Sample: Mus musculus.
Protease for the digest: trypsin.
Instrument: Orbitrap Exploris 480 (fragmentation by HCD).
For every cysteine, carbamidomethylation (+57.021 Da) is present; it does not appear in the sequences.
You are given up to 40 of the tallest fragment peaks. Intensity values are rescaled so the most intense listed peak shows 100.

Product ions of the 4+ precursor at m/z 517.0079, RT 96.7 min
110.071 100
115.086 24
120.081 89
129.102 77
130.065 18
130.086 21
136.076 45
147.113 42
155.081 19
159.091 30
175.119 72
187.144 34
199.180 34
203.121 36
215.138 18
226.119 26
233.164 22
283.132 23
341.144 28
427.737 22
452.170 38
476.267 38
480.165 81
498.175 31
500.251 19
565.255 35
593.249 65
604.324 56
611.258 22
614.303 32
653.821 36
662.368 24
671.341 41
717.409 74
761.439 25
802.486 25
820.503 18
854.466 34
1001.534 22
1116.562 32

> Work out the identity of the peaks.
y1+ (175.119), y4+ (476.267), y5+ (604.324), y6+ (717.409), y7+ (854.466), y7++ (427.737), y8+ (1001.534), y9+ (1116.562), y11++ (671.341), b4+ (498.175), b5+ (611.258), y10-NH3++ (614.303), b4-H2O+ (480.165), b5-H2O+ (593.249), PQ internal (226.119), PQD internal (341.144), Imm-H (110.071), Imm-F (120.081)

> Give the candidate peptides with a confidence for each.
1) EACHIIPQDFHLQAMVR (prob. 0.99)

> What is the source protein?
Chromodomain-helicase-DNA-binding protein 8 (Chd8, Q09XV5), residues 1116 to 1132.

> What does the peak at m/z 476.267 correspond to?
m/z 476.267 is due to y4+, that is, the last 4 residues (AMVR), charge 1+.